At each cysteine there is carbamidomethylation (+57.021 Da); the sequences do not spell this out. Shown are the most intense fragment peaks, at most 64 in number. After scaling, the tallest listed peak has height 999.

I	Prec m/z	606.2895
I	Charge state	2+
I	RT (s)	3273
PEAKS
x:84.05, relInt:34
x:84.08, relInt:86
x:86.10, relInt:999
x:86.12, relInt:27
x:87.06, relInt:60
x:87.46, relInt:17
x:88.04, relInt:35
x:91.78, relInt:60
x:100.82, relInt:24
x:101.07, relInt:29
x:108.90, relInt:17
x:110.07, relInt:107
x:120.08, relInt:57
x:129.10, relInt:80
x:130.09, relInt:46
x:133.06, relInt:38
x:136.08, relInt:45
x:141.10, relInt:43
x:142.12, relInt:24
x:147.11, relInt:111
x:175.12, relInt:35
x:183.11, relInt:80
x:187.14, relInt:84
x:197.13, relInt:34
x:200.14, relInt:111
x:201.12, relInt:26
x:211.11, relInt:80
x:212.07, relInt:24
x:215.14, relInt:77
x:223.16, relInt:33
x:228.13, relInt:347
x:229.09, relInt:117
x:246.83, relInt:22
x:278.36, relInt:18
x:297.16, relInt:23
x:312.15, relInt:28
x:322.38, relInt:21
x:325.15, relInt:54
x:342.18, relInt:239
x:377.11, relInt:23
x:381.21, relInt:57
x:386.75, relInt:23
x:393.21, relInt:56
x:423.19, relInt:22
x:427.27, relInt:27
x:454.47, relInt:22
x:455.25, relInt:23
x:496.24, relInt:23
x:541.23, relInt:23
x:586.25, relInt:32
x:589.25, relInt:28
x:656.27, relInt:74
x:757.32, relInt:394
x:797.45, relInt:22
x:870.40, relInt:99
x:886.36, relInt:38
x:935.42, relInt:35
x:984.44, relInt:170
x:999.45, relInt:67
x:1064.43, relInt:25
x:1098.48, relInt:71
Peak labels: 86.10 immonium L/I; 757.32 y6; 228.13 b2; 342.18 b3; 984.44 y8; 229.09 internal NN; 147.11 y1; 200.14 a2; 870.40 y7; 84.08 immonium K-NH3; 187.14 internal IT-CO; 129.10 y1-H2O; 211.11 b2-NH3; 215.14 internal IT; 656.27 y5; 1098.48 y9; 87.06 immonium N; 120.08 immonium F; 381.21 y3; 325.15 b3-NH3; 130.09 y1-NH3; 88.04 immonium D; 197.13 internal IT-H2O; 496.24 y4; 377.11 internal TCD
Best hit: INNITCDSFK (high)
Modified residues: only the fixed ones
Molecular formula: C51H82N14O18S
Theoretical neutral mass: 1210.5652 Da
Error: -0.6 ppm
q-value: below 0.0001
Source protein: Phytanoyl-CoA hydroxylase-interacting protein-like (Phyhipl, Q8BGT8)
Taxon: Mus musculus
Neutral mass: 1210.564 Da
Order not shown by the fragments: S8-F9

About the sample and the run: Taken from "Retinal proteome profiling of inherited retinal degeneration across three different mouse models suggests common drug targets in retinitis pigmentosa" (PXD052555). Organism(s): Mus musculus. Experimental condition: material: retina; genotype: Pde6b rd10 homozygous; health: retinitis pigmentosa model; time: postnatal day 38; setting: dark rearing to postnatal day 28, then cyclic light rearing for 9 days; sex: female. The enzyme used for digestion was trypsin. Spectra were recorded on Q Exactive using HCD fragmentation.